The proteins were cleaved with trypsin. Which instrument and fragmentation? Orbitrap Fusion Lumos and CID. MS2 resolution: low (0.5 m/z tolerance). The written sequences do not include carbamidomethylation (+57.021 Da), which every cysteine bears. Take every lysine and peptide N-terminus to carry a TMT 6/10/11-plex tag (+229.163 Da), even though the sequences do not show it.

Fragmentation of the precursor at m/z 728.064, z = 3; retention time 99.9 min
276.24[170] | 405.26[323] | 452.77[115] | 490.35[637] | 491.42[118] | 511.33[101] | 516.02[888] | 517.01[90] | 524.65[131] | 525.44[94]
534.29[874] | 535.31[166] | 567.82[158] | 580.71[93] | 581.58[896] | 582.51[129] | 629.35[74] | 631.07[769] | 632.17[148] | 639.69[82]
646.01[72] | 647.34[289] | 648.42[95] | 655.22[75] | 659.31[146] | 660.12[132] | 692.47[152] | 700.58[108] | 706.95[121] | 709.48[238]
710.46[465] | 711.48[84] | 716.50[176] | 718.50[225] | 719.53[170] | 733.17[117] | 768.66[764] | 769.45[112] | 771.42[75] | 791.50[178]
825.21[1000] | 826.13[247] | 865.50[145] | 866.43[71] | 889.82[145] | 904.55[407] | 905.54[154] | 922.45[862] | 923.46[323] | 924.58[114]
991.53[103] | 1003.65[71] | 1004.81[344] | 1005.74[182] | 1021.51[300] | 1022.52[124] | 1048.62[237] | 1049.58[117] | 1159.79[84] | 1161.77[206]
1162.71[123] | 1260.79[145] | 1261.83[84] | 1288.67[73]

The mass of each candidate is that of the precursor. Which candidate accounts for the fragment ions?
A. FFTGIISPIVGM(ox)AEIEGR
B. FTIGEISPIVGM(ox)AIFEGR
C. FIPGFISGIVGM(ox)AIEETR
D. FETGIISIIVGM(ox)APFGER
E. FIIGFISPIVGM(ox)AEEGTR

Candidate C. b and y ions with a match: 1 for A, 3 for B, 19 for C, 2 for D and 6 for E.

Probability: 99%
Labelled peaks: y2 276.24; y3 405.26; y4 534.29; y5 647.34; y6 718.50; y7 865.50; y8 922.45; y9 1021.51; y9²⁺ 511.33; y10²⁺ 567.82; b2 490.35; b5 791.50; b6 904.55; b7 991.53; b8 1048.62; b9 1161.77; b9²⁺ 581.58; b10 1260.79; b10²⁺ 631.07; b11²⁺ 659.31; b12²⁺ 733.17; b13²⁺ 768.66; b14²⁺ 825.21; b15²⁺ 889.82; b17²⁺ 1004.81; y5-H2O 629.35; y9-H2O 1003.65; b2 iso1 491.42; y4 iso1 535.31; y5 iso1 648.42; y7 iso1 866.43; b6 iso1 905.54; y8 iso1 923.46; y9 iso1 1022.52; b8 iso1 1049.58; b9 iso1 1162.71; b10 iso1 1261.83